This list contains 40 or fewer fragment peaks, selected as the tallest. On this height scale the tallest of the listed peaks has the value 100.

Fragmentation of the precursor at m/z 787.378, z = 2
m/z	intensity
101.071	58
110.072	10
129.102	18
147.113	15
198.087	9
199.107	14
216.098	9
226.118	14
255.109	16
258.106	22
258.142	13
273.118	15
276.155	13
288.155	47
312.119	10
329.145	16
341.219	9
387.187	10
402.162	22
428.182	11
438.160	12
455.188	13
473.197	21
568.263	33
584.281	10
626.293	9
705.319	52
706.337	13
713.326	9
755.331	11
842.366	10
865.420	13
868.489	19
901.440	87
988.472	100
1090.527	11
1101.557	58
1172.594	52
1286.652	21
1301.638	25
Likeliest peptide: GSQEALSPVHYEEK - 0.99
Share of listed intensity explained: 76%; Bonds covered: 9 of 13; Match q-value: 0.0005; Source protein: Amine oxidase [flavin-containing] A (Maoa, Q64133); Protein's organism: Mus musculus; Measured neutral mass: 1572.741 Da
Peak labels:
mz,ion
101.071,immonium Q
110.072,immonium H
129.102,y1-H2O
147.113,y1
198.087,internal SQ-H2O
216.098,internal SQ
255.109,b3-H2O
258.106,internal QE
258.142,y2-H2O
273.118,b3
276.155,y2
329.145,internal QEA
387.187,y3-H2O
402.162,b4
455.188,b5-H2O
473.197,b5
568.263,y4
626.293,internal PVHYE
705.319,y5
755.331,internal PVHYEE
901.440,y7
988.472,y8
1101.557,y9
1172.594,y10
1301.638,y11

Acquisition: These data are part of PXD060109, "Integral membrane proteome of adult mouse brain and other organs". Organism of origin: Mus musculus. Conditions of this sample: genotype: wild type; material: intestine; extract: integral membrane fraction (carbonate-extracted); time: adult. Digestion protease: trypsin.